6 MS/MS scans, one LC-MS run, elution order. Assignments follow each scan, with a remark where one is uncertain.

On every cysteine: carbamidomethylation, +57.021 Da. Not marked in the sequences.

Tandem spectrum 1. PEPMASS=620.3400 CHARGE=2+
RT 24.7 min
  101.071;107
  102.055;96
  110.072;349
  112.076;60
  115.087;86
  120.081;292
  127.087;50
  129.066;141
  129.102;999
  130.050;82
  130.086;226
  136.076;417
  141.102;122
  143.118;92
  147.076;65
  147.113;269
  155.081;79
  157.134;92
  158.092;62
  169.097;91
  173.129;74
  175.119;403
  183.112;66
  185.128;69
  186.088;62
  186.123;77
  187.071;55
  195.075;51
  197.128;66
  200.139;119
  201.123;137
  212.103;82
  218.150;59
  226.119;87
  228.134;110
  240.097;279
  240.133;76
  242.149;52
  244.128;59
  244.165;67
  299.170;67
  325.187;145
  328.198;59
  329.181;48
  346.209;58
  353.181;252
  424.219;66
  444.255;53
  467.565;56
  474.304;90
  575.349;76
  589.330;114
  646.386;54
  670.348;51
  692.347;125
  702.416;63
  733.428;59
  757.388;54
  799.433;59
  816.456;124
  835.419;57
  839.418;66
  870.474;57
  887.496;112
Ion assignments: 147.113 is y1 +K, 218.150 is y2 +A, 346.209 is y3 +Q, 474.304 is y4 +K, 589.330 is y5 +D, 702.416 is y6 +L, 816.456 is y7 +N, 887.496 is y8 +A, 444.255 is y8^2, 240.097 is b2 +(-17.03)-QQ, 353.181 is b3 +I, 424.219 is b4 +A, 129.102 is y1-18, 130.086 is y1-17, 200.139 is y2-18, 201.123 is y2-17, 328.198 is y3-18, 329.181 is y3-17, 799.433 is y7-17, 870.474 is y8-17, 212.103 is a2, 325.187 is a3, 299.170 is int. IAN, 101.071 is imm(Q)
Top candidate: (-17.03)-QQIANLDKQAK
Est. probability: 99%
Could also be: none close
Modified residues: cyclisation to pyroglutamate on the N-terminus
Calculated monoisotopic mass: 1238.6619 Da
Share of listed intensity explained: 47%
Cleavages seen: 9 of 10
Source protein: Ubiquitin carboxyl-terminal hydrolase 39 (USP39, Q53GS9)
Protein positions: 200-210

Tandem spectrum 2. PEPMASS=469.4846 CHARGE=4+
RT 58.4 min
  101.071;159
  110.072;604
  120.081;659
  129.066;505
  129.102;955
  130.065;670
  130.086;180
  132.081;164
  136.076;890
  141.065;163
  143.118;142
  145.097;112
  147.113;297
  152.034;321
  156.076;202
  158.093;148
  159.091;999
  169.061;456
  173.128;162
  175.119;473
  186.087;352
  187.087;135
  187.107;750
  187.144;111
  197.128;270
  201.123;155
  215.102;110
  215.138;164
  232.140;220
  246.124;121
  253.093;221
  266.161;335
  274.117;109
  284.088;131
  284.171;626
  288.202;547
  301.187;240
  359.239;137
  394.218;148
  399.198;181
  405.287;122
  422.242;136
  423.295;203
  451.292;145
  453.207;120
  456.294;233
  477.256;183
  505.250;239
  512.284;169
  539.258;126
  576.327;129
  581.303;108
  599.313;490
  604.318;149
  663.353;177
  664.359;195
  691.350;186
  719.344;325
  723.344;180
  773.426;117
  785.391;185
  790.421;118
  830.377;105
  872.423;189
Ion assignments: 147.113 is y1 +K, 284.171 is y2 +H, 399.198 is y3 +D, 512.284 is y4 +L, 599.313 is y5 +S, 785.391 is y6 +W, 872.423 is y7 +S, 186.087 is b2 +GQ, 129.102 is y1-18, 130.086 is y1-17, 266.161 is y2-18, 581.303 is y5-18, 169.061 is b2-17, 284.088 is b3-17, 158.093 is a2, 453.207 is int. SLDH, 505.250 is int. GRYQ, 101.071 is imm(Q), 110.072 is imm(H), 136.076 is imm(Y), 159.091 is imm(W)
Top candidate: GQDVGRYQVSWSLDHK
Est. probability: 99%
Could also be: none close
Modified residues: none
Calculated monoisotopic mass: 1873.9071 Da
Share of listed intensity explained: 44%
Cleavages seen: 8 of 15
Source protein: Translocon-associated protein subunit delta (SSR4, P51571)
Protein positions: 80-95

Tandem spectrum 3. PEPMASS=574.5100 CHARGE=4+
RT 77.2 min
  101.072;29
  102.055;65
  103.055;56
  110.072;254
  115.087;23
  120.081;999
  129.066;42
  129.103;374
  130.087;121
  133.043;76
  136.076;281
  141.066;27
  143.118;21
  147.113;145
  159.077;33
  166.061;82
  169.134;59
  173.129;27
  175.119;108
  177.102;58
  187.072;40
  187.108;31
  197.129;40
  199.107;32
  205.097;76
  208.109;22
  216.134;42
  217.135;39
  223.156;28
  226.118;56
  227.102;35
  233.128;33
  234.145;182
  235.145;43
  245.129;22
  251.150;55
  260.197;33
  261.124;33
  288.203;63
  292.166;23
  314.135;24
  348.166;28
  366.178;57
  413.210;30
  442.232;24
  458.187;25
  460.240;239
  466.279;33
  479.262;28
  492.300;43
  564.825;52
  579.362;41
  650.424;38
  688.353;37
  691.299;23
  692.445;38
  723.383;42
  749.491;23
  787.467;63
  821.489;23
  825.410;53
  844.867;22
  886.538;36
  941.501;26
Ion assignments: 147.113 is y1 +K, 234.145 is y2 +S, 460.240 is y4 +PE, 688.353 is y6 +ID, 825.410 is y7 +H, 413.210 is y7^2, 205.097 is b2 +FG, 129.103 is y1-18, 130.087 is y1-17, 216.134 is y2-18, 442.232 is y4-18, 177.102 is a2, 159.077 is int. GE-28, 187.072 is int. GE, 199.107 is int. PE-28, 217.135 is int. PF-28, 223.156 is int. LH-28, 227.102 is int. PE, 245.129 is int. PF, 251.150 is int. LH, 314.135 is int. PES, 366.178 is int. HID, 479.262 is int. LHID, 723.383 is int. PFLHID, 102.055 is imm(E), 110.072 is imm(H), 120.081 is imm(F), 133.043 is imm(C(cam))
Top candidate: FGECSNKECPFLHIDPESK selected as M+1
Est. probability: 75%
Could also be: FGECSN(+0.98)KECPFLHIDPESK (15%)
The 1 Da shift has two readings: isotope or deamidation.
Source protein: Cleavage and polyadenylation specificity factor subunit 4 (CPSF4, O95639)
Protein positions: 102-120

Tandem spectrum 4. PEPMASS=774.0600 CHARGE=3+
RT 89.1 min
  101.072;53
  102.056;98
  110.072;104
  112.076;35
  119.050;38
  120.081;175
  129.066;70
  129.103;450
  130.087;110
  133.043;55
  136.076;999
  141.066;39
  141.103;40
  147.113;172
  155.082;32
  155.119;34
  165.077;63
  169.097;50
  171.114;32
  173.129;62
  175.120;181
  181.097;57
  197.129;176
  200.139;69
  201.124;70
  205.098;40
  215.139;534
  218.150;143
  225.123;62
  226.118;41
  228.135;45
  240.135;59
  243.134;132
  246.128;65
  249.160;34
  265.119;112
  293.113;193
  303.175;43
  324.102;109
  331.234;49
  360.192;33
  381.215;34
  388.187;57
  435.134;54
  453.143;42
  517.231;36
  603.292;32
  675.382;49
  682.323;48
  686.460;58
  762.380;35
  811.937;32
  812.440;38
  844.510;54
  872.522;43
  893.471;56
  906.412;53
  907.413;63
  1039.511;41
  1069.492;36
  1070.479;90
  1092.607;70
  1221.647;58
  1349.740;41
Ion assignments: 147.113 is y1 +K, 218.150 is y2 +A, 331.234 is y3 +I, 686.460 is y6 +KNL, 872.522 is y8 +AD, 1092.607 is y10 +GY, 1221.647 is y11 +E, 1349.740 is y12 +K, 675.382 is y12^2, 811.937 is y14^2 +CI, 893.471 is y15^2 +Y, 1039.511 is y17^2 +YE, 243.134 is b2 +EL, 129.103 is y1-18, 130.087 is y1-17, 200.139 is y2-18, 201.124 is y2-17, 225.123 is b2-18, 388.187 is b3-18, 517.231 is b4-18, 102.056 is a1, 215.139 is a2, 228.135 is int. NL, 265.119 is int. YE-28, 293.113 is int. YE, 324.102 is int. YC, 435.134 is int. EYC-18, 453.143 is int. EYC, 133.043 is imm(C(cam)), 136.076 is imm(Y), 812.440 is y14^2 M+1
Top candidate: ELYEYCIKEGYADKNLIAK
Est. probability: 99%
Could also be: none close
Modified residues: only the fixed ones
Calculated monoisotopic mass: 2319.1457 Da
Share of listed intensity explained: 67%
Cleavages seen: 11 of 18
Source protein: Protein BUD31 homolog (BUD31, P41223)
Protein positions: 73-91

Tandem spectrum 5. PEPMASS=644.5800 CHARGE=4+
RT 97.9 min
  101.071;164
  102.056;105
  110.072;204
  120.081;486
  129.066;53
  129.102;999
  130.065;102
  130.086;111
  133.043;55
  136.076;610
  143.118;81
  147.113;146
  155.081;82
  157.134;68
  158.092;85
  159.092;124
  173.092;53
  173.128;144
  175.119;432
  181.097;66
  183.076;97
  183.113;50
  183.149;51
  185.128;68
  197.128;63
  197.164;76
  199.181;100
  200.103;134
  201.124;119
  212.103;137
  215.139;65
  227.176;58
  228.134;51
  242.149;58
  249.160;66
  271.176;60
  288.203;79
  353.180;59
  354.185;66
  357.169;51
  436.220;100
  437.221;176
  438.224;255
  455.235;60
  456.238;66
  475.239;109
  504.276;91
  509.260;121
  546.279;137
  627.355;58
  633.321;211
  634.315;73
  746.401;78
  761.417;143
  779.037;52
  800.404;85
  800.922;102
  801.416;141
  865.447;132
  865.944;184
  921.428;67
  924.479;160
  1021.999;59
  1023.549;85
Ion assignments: 175.119 is y1 +R, 504.276 is y4 +EIS, 633.321 is y5 +E, 761.417 is y6 +K, 924.479 is y7 +Y, 1023.549 is y8 +V, 1021.999 is y16^2, 158.092 is y1-17, 101.071 is imm(Q), 102.056 is imm(E), 136.076 is imm(Y), 159.092 is imm(W)
Top candidate: KIYQDAYRAEWQVYKEEISR
Est. probability: 90%
Could also be: none close
Modified residues: none
Calculated monoisotopic mass: 2574.2867 Da
Share of listed intensity explained: 27%
Cleavages seen: 7 of 19
Source protein: Transcription factor A, mitochondrial (TFAM, Q00059)
Protein positions: 97-116

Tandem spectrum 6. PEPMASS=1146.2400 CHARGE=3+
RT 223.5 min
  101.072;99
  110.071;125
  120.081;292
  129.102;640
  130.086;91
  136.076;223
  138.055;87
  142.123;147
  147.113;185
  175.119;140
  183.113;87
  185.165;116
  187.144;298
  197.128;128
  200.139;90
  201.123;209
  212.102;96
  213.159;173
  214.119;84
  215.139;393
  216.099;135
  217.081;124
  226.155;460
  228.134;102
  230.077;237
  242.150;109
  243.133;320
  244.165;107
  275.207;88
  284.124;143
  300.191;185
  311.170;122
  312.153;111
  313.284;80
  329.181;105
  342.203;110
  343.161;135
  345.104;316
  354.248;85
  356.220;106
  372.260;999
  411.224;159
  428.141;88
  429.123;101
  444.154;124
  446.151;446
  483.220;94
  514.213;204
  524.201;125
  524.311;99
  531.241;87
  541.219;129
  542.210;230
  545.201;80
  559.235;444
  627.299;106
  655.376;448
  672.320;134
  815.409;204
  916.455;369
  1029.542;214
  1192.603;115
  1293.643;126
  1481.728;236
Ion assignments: 147.113 is y1 +K, 275.207 is y2 +K, 372.260 is y3 +P, 655.376 is y6 +PAD, 815.409 is y7 +C, 916.455 is y8 +T, 1029.542 is y9 +I, 1192.603 is y10 +Y, 1293.643 is y11 +T, 1481.728 is y13 +ST, 215.139 is b2 +IT, 559.235 is b5 +DND, 672.320 is b6 +I, 129.102 is y1-18, 130.086 is y1-17, 354.248 is y3-18, 197.128 is b2-18, 312.153 is b3-18, 541.219 is b5-18, 542.210 is b5-17, 187.144 is a2, 531.241 is a5, 183.113 is int. SL-18, 185.165 is int. LV-28, 201.123 is int. SL, 213.159 is int. LV, 216.099 is int. QS, 217.081 is int. TD, 226.155 is int. PK, 230.077 is int. DN, 242.150 is int. IQ, 243.133 is int. LE, 284.124 is int. PAD, 300.191 is int. SLV, 311.170 is int. IQS-18, 329.181 is int. IQS, 342.203 is int. VLE, 343.161 is int. NDI, 345.104 is int. DND, 356.220 is int. LEI, 444.154 is int. CPAD, 446.151 is int. TDND, 101.072 is imm(Q), 136.076 is imm(Y)
Top candidate: ITDNDIQSLVLEIEGTN(+0.98)VSTTYITCPADPKK
Est. probability: 50%
Could also be: ITDNDIQ(+0.98)SLVLEIEGTNVSTTYITCPADPKK (35%); something else (15%)
Localization is not certain.
Source protein: Cilia- and flagella-associated protein 20 (CFAP20, Q9Y6A4)
Protein positions: 37-67

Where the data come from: Taxonomy: Homo sapiens. Conditions of this sample: material: peripheral blood mononuclear cells; treatment: inflammatory stimulation; extract: nuclear proteins; method: Q Exactive LC-MS/MS. The digesting enzyme was trypsin. Dissociation method: HCD.